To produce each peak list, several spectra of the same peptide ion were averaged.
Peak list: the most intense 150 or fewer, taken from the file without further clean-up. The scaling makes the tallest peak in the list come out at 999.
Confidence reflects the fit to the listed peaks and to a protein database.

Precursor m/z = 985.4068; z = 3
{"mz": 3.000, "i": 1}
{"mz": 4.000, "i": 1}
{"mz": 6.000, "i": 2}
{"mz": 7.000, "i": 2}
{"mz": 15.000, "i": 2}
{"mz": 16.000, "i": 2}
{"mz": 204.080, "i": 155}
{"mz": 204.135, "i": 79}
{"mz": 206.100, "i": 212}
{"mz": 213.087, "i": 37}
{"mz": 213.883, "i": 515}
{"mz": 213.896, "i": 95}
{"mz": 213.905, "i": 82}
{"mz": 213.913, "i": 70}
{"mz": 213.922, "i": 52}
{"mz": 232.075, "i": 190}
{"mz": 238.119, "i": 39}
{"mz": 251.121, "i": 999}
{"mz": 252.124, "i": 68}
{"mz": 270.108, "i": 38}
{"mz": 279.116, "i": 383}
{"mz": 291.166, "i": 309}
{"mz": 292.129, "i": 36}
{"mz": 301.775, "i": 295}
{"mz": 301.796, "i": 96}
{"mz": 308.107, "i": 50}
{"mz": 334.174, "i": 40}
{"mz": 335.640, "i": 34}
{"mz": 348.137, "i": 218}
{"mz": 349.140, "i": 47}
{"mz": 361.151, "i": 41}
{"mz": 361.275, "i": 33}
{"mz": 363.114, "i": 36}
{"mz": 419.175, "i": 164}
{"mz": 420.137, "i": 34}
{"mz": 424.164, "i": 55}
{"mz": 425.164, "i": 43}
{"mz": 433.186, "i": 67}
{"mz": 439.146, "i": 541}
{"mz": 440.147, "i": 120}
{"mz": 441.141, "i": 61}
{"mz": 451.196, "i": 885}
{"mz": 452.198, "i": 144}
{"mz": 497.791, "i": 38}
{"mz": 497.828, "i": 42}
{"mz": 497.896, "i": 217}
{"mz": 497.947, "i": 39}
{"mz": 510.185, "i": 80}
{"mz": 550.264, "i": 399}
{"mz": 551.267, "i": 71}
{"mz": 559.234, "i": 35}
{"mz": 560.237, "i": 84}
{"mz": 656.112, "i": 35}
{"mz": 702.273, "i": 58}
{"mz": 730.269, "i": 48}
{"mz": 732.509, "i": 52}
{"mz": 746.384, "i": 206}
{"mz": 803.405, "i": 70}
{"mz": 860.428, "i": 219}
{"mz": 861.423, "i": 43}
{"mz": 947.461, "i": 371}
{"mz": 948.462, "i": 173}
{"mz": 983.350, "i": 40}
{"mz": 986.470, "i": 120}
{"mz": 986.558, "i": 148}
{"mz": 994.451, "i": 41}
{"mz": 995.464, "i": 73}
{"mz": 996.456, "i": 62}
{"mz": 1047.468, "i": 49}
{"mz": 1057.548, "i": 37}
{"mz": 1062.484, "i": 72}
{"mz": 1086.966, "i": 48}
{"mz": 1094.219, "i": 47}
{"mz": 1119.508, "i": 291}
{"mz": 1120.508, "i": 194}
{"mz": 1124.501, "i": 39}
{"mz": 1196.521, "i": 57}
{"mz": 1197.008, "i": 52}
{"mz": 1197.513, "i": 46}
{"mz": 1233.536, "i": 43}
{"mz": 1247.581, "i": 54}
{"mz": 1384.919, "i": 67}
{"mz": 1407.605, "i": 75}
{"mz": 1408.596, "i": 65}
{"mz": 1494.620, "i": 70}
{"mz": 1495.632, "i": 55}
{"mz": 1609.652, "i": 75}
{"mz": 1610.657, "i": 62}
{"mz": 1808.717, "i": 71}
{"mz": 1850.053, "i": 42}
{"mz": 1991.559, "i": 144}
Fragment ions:
204.14 → y2 +GK
291.17 → y3 +S
451.20 → y4 +C[+57.0215]
550.26 → y5 +V
746.38 → y7 +PV
803.41 → y8 +G
860.43 → y9 +G
947.46 → y10 +S
1062.48 → y11 +D
1119.51 → y12 +G
1247.58 → y13 +Q
1407.61 → y14 +C[+57.0215]
1494.62 → y15 +S
1609.65 → y16 +D
1047.47 → y21 2+
433.19 → y4-H2O
292.13 → AGY internal
334.17 → GYL internal
452.20 → y4 iso1
551.27 → y5 iso1
861.42 → y9 iso1
948.46 → y10 iso1
1120.51 → y12 iso1
1408.60 → y14 iso1
1495.63 → y15 iso1
1610.66 → y16 iso1
Match: N[+0.9840]M[+15.9949]FC[+57.0215]AGYLEGGKDSC[+57.0215]QGDSGGPVVC[+57.0215]SGK
Certainty: 99%
Formula: C119H184N34O46S4 | Bonds covered: 15 of 27

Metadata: The biological material was derived from Escherichia coli. The experiment used HCD for fragmentation.